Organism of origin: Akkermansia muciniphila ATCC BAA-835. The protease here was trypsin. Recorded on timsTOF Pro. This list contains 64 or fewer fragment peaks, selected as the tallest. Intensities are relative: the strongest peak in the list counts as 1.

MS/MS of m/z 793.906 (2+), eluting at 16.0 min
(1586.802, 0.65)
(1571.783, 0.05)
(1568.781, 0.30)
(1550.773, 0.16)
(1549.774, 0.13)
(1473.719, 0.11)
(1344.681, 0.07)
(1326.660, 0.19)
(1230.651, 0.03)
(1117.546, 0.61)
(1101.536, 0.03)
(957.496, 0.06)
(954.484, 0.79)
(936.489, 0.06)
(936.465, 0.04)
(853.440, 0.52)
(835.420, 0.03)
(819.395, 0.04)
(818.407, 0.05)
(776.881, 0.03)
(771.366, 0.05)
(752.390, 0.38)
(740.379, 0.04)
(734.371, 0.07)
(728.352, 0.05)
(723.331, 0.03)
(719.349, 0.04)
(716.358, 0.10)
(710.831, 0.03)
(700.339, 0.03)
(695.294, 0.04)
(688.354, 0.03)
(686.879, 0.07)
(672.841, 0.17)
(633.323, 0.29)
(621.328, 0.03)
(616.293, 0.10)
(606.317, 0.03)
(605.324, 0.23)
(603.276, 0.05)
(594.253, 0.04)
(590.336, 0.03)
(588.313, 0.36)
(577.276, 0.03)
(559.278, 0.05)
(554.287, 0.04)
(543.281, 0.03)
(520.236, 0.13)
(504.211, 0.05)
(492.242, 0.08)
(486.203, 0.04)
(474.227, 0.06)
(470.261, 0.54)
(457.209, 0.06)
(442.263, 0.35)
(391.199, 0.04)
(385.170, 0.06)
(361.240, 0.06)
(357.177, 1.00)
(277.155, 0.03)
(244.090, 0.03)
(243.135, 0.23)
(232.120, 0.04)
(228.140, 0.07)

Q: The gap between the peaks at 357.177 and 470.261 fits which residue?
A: Subtraction gives 113.084, which matches the residue mass of leucine or isoleucine (L/I) (113.084).

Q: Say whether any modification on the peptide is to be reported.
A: No, none to report.

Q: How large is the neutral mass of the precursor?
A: By the relation M = (m/z − 1.00728) × 2, M is 1585.797 Da.

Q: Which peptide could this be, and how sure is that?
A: IENLYTTYNNTIK
Confidence in the match: 0.99

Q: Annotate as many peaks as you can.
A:
y3 361.240
y6 752.390
y7 853.440
y8 954.484
y9 1117.546
y9^2 559.278
y10 1230.651
y11 1344.681
y11^2 672.841
y12 1473.719
b2 243.135
b3 357.177
b4 470.261
b5 633.323
b6 734.371
b7 835.420
y8-H2O 936.489
y11-H2O 1326.660
y12-H2O^2 728.352
b5-NH3 616.293
b6-H2O 716.358
a4 442.263
a5 605.324
precursor 1586.802
internal-EN 244.090
internal-LY 277.155
internal-NLY 391.199
internal-NLYT 492.242
internal-ENLY 520.236

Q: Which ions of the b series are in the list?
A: b2, b3, b4, b5, b6 and b7.

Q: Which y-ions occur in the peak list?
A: y3, y6, y7, y8, y9, y10, y11 and y12.

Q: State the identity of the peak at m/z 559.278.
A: The peak at m/z 559.278 comes from y9^2, that is, the last 9 residues (YTTYNNTIK), charge 2+.

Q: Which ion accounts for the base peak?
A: m/z 357.177 is labelled b3, which refers to the first 3 residues (IEN), charge 1+.